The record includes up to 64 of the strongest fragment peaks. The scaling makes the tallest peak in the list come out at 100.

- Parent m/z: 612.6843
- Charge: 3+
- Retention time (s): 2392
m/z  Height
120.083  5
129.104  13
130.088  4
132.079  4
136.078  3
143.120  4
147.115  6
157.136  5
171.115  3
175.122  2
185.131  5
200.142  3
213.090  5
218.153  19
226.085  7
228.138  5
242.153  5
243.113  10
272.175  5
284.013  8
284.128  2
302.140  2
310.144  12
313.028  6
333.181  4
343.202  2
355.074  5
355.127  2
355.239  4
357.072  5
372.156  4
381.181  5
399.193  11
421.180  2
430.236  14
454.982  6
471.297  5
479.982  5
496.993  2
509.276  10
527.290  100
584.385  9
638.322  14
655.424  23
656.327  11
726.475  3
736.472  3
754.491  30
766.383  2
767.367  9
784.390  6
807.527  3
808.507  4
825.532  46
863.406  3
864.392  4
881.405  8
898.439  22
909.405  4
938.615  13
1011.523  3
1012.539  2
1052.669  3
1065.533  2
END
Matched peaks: 147.115 = y_1, 218.153 = y_2, 333.181 = y_3, 430.236 = y_4, 527.290 = y_5, 656.327 = y_6, 784.390 = y_7, 898.439 = y_8, 1011.523 = y_9, 471.297 = b_4, 584.385 = b_5, 655.424 = b_6, 754.491 = b_7, 825.532 = b_8, 938.615 = b_9, 1052.669 = b_10, 129.104 = y_1-H2O, 130.088 = y_1-NH3, 200.142 = y_2-H2O, 509.276 = y_5-H2O, 638.322 = y_6-H2O, 766.383 = y_7-H2O, 767.367 = y_7-NH3, 881.405 = y_8-NH3, 1065.533 = y_10-NH3, 807.527 = b_8-H2O, 808.507 = b_8-NH3, 143.120 = internal AV-CO, 157.136 = internal LA-CO, 171.115 = internal AV, 185.131 = internal LA, 213.090 = internal PD, 228.138 = internal IN, 242.153 = internal LQ, 243.113 = internal NQ, 284.128 = internal PDA, 310.144 = internal PPD, 343.202 = internal TLQ, 355.239 = internal LQL, 372.156 = internal NQE, 381.181 = internal PPDA
Leading candidate: KTLQLAVAINQEPPDAK, probability 0.99
Modifications: none | Precursor mass error: +8.6 ppm | Bond coverage: 13 of 16 | Protein: Dedicator of cytokinesis protein 8 (DOCK8, Q8NF50) | Stretches of unproven order: K1-Q4

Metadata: Species: Homo sapiens. The enzyme used for digestion was trypsin. Precursors were fragmented using HCD.